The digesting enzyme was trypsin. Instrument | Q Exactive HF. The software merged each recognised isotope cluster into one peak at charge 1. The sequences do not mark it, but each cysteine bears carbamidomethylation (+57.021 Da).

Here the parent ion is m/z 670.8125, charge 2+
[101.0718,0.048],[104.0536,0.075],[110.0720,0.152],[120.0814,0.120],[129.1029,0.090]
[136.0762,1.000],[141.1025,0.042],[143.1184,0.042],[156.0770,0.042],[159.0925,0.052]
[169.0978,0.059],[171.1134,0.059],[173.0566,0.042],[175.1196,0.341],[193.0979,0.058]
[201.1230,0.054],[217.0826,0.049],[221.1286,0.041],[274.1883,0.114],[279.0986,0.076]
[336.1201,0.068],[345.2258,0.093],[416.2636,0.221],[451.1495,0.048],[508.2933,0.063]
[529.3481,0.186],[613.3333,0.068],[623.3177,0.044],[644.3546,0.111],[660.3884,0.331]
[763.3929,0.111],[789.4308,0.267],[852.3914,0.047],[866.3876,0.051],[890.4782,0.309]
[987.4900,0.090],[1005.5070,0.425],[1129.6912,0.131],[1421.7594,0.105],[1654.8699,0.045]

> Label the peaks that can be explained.
175.1196 = y1; 274.1883 = y2; 345.2258 = y3; 416.2636 = y4; 529.3481 = y5; 660.3884 = y6; 789.4308 = y7; 890.4782 = y8; 1005.5070 = y9; 173.0566 = b2; 336.1201 = b3; 451.1495 = b4; 987.4900 = y9-H2O; 143.1184 = AV-CO internal; 171.1134 = AV internal; 217.0826 = DT internal; 279.0986 = YD internal; 104.0536 = immonium M; 136.0762 = immonium Y

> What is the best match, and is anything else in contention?
1) DGYDTEMIAAVR [0.99]

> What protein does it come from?
Imidazole glycerol phosphate synthase subunit HisF (hisF, A0ABY3ZAU6), residues 182 to 193.

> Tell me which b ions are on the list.
b2, b3 and b4.

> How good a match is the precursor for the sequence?
m/z (calc) = 670.8112; error = +2.0 ppm.

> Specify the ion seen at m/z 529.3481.
The ion at m/z 529.3481 is y5, corresponding to the last 5 residues (IAAVR), charge 1+.